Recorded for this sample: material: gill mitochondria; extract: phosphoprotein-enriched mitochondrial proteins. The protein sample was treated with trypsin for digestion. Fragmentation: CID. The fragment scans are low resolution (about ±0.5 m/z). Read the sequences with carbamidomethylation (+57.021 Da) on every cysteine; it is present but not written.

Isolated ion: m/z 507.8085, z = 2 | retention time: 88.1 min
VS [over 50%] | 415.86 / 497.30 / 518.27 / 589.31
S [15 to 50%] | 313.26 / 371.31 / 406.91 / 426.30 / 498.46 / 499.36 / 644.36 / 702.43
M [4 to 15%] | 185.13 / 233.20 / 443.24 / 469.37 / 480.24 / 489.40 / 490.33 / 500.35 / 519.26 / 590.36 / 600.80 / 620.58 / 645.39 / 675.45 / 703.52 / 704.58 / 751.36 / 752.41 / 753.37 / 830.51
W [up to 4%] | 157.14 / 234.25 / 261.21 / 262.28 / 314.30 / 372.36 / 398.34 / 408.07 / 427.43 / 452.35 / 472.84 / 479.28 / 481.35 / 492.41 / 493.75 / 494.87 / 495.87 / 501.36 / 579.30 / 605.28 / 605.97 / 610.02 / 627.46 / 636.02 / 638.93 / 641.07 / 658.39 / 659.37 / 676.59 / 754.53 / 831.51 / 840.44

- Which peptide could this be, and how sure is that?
  AIQIAFPVR [confident, 99%]

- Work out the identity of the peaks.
  371.31 is y3, 518.27 is y4, 589.31 is y5, 702.43 is y6, 830.51 is y7, 415.86 is y7++, 185.13 is b2, 313.26 is b3, 426.30 is b4, 497.30 is b5, 644.36 is b6, 840.44 is b8, 479.28 is b5-H2O, 480.24 is b5-NH3, 372.36 is y3 13C, 427.43 is b4 13C, 498.46 is b5 13C, 519.26 is y4 13C, 590.36 is y5 13C, 645.39 is b6 13C, 703.52 is y6 13C, 831.51 is y7 13C

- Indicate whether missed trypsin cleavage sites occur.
  No.

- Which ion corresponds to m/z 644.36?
  Identity of m/z 644.36: b6 - the first 6 residues (AIQIAF), charge 1+.

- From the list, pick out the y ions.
  y3, y4, y5, y6 and y7.

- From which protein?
  28S ribosomal protein S22, mitochondrial (A0A8W8MUT8), residues 178 to 186; the same sequence is also encoded elsewhere (other genes: 3).